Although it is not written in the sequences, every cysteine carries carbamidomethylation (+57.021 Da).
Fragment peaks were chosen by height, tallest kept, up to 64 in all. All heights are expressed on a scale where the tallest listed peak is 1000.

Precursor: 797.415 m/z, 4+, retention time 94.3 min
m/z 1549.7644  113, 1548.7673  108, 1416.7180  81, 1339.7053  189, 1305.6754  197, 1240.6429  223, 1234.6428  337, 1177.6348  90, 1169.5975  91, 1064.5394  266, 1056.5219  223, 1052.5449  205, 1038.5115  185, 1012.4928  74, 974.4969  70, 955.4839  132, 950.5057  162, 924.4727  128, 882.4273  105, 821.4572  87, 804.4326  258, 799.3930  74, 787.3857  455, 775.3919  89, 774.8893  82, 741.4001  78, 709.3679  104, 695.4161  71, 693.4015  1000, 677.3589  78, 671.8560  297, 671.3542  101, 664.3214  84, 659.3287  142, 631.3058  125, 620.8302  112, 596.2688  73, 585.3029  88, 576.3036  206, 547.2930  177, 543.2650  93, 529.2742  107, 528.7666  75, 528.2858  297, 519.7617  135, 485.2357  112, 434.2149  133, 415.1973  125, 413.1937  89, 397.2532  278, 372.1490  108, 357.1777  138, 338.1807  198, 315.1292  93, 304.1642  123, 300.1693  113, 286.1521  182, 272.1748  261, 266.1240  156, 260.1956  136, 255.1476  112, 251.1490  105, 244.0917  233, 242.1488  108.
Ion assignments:
* 260.1956 = y2 +LK
* 397.2532 = y3 +H
* 693.4015 = y6 +PAQ
* 821.4572 = y7 +Q
* 950.5057 = y8 +E
* 1064.5394 = y9 +N
* 1177.6348 = y10 +L
* 1234.6428 = y11 +G
* 1305.6754 = y12 +A
* 1548.7673 = y14 +DQ
* 774.8893 = y14^2+
* 924.4727 = y16^2+ +WL
* 304.1642 = b3 +GVF
* 659.3287 = b6 +AFH
* 787.3857 = b7 +Q
* 955.4839 = b9 +PA
* 1056.5219 = b10 +T
* 528.7666 = b10^2+
* 1169.5975 = b11 +L
* 585.3029 = b11^2+
* 1240.6429 = b12 +A
* 620.8302 = b12^2+
* 1339.7053 = b13 +V
* 804.4326 = y7-NH3
* 1416.7180 = y13-NH3
* 286.1521 = b3-H2O
* 434.2149 = b8-NH3^2+
* 1038.5115 = b10-H2O
* 519.7617 = b10-H2O^2+
* 576.3036 = b11-H2O^2+
* 242.1488 = int(AGL)
* 244.0917 = int(DQ)
* 251.1490 = int(HL)
* 266.1240 = int(HQ)
* 272.1748 = int(WL-CO)
* 300.1693 = int(WL)
* 315.1292 = int(DQA)
* 357.1777 = int(LDQ)
* 372.1490 = int(NEQ)
* 413.1937 = int(FHQ)
* 415.1973 = int(WLD)
* 485.2357 = int(LNEQ)
* 547.2930 = int(PAQHL)
* 775.3919 = y14^2+ 13C
* 1549.7644 = y14 13C
Interpretation: GVFAFHQPATLAVWLDQAGLNEQPAQHLK
Confidence: 99%
Elemental formula: C147H220N40O40; Monoisotopic mass: 3185.6411 Da; Protein's organism: Nitrospira moscoviensis; Residues whose order the peaks leave open: G1-F3, A4-H6, P8-A9, W14-L15, D16-Q17, P24-Q26, L28-K29

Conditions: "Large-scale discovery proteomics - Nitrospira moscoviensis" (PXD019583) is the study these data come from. organism=Nitrospira moscoviensis. Conditions of this sample: run type: fraction series; strain: M-1; genome: NZ_CP011801.1; material: cells; medium: NOB mineral salts medium with nitrite; setting: membrane bioreactor, steady state; extract: soluble protein fraction, high pH reversed-phase fractionated; fraction: high pH fraction 8. Proteins were subjected to digestion with trypsin. Spectra were acquired on Q Exactive.